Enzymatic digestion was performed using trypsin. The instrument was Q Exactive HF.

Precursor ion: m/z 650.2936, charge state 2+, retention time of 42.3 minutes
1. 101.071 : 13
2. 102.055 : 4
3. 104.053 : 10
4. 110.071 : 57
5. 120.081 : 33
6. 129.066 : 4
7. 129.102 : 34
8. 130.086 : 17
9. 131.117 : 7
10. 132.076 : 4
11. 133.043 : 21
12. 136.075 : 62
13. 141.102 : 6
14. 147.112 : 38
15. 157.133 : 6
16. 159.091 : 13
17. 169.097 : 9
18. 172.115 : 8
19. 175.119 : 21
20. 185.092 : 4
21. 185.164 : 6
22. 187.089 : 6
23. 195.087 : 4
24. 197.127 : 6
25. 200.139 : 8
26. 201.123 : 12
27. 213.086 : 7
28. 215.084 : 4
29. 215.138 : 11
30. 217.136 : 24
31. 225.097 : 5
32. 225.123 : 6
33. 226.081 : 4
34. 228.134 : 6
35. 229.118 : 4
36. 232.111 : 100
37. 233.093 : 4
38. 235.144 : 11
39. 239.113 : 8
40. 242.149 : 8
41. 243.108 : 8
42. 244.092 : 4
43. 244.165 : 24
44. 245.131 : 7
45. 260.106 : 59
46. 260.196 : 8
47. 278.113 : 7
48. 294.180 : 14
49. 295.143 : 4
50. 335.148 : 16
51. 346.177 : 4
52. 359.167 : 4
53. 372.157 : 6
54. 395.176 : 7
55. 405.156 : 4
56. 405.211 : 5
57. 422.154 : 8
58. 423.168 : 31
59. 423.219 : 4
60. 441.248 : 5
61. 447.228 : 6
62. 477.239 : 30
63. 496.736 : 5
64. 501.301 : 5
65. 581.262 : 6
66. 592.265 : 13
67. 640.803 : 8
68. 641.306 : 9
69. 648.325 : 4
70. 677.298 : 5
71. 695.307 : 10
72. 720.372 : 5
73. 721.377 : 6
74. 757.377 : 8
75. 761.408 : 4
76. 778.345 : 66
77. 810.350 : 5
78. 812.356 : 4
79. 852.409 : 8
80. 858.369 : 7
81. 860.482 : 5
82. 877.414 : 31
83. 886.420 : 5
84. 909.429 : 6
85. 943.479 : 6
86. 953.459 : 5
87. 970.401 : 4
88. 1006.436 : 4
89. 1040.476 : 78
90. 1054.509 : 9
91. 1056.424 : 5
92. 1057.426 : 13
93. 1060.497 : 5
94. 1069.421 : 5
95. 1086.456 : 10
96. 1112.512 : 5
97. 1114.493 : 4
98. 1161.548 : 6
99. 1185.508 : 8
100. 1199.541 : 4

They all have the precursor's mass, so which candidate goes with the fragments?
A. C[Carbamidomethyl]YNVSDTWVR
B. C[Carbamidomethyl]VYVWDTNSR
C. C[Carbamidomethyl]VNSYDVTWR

B (C[Carbamidomethyl]VYVWDTNSR). How many b and y ions match? 1 for A, 8 for B and 3 for C.

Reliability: almost certain
Assignments:
mz,ion
232.111,a2
1040.476,y8
778.345,y6
136.075,Y immonium
260.106,b2
877.414,y7
423.168,b3
477.239,y4
175.119,y1
133.043,a1
159.091,W immonium
592.265,y5
395.176,a3
405.156,b3-H2O
359.167,y3-NH3